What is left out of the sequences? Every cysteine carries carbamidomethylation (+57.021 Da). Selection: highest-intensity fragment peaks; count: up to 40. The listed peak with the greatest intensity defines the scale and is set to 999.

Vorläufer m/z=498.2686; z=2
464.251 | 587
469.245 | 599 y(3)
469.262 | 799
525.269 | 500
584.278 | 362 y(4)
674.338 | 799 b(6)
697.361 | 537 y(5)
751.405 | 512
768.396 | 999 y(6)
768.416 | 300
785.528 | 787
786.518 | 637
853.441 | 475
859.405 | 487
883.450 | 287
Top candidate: LNALDFFR
Assignment confidence: 99%
Formula: C47H70N12O12 | Theoretical neutral mass: 994.5236 Da | Error: -1.0 ppm | Matched intensity: 38% | Backbone bonds with an ion: 5 of 7 | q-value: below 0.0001 | Protein match: Methionine synthase (SAMN05444388_101425, A0A1M5GI80) | Position in protein: 205-212 | Protein's organism: Flavobacterium johnsoniae | Neutral mass: 994.523 Da | Stretches of unproven order: L1-N2, F7-R8

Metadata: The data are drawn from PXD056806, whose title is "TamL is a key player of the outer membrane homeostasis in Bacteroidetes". Species sampled: Flavobacterium johnsoniae. Conditions of this sample: medium: CYE medium. Protease for the digest: trypsin. Spectrometer: timsTOF Pro.